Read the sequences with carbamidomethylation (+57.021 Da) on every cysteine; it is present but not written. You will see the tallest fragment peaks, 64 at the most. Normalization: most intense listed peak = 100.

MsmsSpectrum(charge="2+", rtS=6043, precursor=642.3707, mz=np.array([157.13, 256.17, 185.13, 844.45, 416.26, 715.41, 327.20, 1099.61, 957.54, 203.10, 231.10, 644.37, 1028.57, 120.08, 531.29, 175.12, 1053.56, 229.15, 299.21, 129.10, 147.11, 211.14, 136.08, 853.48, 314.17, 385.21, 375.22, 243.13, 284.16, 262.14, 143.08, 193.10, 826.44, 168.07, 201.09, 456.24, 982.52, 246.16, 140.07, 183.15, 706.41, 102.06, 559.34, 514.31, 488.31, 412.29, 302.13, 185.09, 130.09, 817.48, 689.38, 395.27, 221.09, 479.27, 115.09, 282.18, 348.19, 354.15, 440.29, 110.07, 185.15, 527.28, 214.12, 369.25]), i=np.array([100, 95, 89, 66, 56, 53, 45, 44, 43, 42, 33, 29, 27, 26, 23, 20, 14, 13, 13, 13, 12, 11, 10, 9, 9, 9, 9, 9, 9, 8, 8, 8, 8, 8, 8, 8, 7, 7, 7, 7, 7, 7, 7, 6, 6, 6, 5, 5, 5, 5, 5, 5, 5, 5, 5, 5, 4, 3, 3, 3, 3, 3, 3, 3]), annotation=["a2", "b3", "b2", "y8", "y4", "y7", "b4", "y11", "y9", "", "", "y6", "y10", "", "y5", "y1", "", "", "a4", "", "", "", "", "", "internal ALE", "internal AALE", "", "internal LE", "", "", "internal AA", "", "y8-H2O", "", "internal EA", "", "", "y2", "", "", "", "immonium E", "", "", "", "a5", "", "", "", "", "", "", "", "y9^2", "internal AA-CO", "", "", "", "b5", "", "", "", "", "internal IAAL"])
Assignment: AIAALEALDGLAR
Probability: 99%
Theoretical neutral mass: 1282.7245 Da
Error: +1.8 ppm
Intensity explained: 70%
Bonds covered: 10 of 12
Protein match: OmpA/MotB domain protein (Pden_0626, A1AZP4)
Position in protein: 425-437
Organism: Paracoccus denitrificans
Probably co-isolated: TEAEFFALLDK/2 at m/z 642.33, with 147.11 [y1], 231.10 [b2], 262.14 [y2], 302.13 [b3], 375.22 [y3], 488.31 [y4], 559.34 [y5], 706.41 [y6], 853.48 [y7], 982.52 [y8], 1053.56 [y9]

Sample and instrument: The specimen is from Paracoccus denitrificans PD1222. The sample: strain: PD1222; material: cells; time: mid-exponential phase; extract: SDS lysate, tryptic peptides (SP3). Protease for the digest: trypsin. The instrument in this experiment was Q Exactive.